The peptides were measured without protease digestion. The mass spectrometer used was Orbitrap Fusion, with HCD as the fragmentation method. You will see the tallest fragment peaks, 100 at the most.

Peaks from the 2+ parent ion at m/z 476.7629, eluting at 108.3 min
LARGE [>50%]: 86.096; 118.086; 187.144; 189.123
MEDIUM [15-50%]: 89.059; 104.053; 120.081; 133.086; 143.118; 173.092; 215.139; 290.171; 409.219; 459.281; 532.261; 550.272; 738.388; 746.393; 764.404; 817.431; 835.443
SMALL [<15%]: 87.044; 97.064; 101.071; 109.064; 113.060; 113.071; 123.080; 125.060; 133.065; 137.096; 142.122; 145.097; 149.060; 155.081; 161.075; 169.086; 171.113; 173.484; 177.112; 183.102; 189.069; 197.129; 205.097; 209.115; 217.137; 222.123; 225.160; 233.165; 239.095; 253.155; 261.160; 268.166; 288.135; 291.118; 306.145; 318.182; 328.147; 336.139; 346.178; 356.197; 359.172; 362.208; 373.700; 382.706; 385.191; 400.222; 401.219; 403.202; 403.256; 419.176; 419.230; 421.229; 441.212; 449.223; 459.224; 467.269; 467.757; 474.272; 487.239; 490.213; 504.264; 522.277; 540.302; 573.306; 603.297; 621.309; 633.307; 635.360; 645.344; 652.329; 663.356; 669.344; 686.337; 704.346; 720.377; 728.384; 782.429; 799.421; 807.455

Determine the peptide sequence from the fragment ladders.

Taking the precursor at m/z 476.7629 with its charge of 2+, we get a neutral mass of 951.511 Da.

y ladder as read from the C-terminus, with water plus a proton (19.018) as the base:
y1 118.086: +99.068 = V
y2 189.123: +71.037 = A
y3 290.171: +101.048 = T
y4 403.256: +113.085 = L/I
y ion 738.388: +335.132 = residues left unassigned
The gap from the last y ion to the whole peptide (MH+) is 214.13, which corresponds to a gap (could be L/I + T, in either order)

b series, read from the N-terminus, starting from a proton (1.007):
b2 215.139: +214.132 = a gap (could be L/I + T, in either order)
b3 362.208: +147.069 = F
b4 419.230: +57.022 = G
b5 550.272: +131.042 = M
b6 663.356: +113.084 = L/I
b7 764.404: +101.048 = T
b8 835.443: +71.039 = A
From the last b ion to the whole peptide (MH+, less water): 99.06 = V

Putting the steps together: <gap 214.132>FGMLTAV. This is not a full sequence. L is written for L/I.

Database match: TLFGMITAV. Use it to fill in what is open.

- TL: calculated 214.132, observed 214.132
The peptide's calculated mass is 951.510 Da.

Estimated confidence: very strong
Ions assigned: 118.09 is y1; 187.14 is a2; 86.10 is imm. L/I; 189.12 is y2; 215.14 is b2; 817.43 is b8-H2O; 104.05 is imm. M; 835.44 is b8; 550.27 is b5; 173.09 is internal-TA; 764.40 is b7; 532.26 is b5-H2O; 746.39 is b7-H2O; 120.08 is imm. F; 290.17 is y3; 738.39 is y7; 663.36 is b6; 145.10 is internal-TA-CO; 336.14 is internal-FGM; 419.23 is b4; 205.10 is internal-FG; 403.26 is y4; 401.22 is b4-H2O; 645.34 is b6-H2O; 318.18 is internal-LFG; 197.13 is b2-H2O; 171.11 is y2-H2O; 403.20 is internal-GMIT; 449.22 is internal-LFGM; 720.38 is y7-H2O; 635.36 is a6; 261.16 is internal-LF; 522.28 is a5; 346.18 is internal-MIT; 233.17 is internal-LF-CO; 189.07 is internal-GM; 573.31 is y6-H2O; 362.21 is b3; 155.08 is internal-TA-H2O; 467.76 is precursor-H2O^2+; 161.08 is internal-GM-CO